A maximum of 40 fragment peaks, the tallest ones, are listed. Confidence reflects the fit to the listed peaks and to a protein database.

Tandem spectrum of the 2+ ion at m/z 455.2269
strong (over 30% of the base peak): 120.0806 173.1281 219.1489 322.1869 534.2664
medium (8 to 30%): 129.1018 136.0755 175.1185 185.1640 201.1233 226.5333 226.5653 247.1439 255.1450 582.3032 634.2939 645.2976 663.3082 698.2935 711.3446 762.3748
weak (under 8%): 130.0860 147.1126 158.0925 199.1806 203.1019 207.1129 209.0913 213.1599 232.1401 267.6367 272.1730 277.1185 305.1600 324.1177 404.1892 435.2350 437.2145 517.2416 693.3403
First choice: FVEPDFR, probability 0.99
Mods: none; Chemical formula: C43H60N10O12; Matched intensity: 59%; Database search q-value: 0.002; Protein match: Methionine--tRNA ligase (metG, A0ABX5QQR1); Residues: 184-190; Precursor neutral mass: 908.439 Da; Order not shown by the fragments: none
Assigned peaks:
175.1185: y1
322.1869: y2
437.2145: y3
534.2664: y4
267.6367: y4 2+
663.3082: y5
762.3748: y6
247.1439: b2
158.0925: y1-NH3
305.1600: y2-NH3
517.2416: y4-NH3
645.2976: y5-H2O
219.1489: a2
120.0806: imm(F)

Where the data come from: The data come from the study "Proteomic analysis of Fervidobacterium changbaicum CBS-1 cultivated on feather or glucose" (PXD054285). Sampled organism(s): Fervidobacterium changbaicum. Sample conditions: strain: CBS-1; genome: CP026721. The digest was prepared with trypsin. Mass spectrometer used: Orbitrap Exploris 480.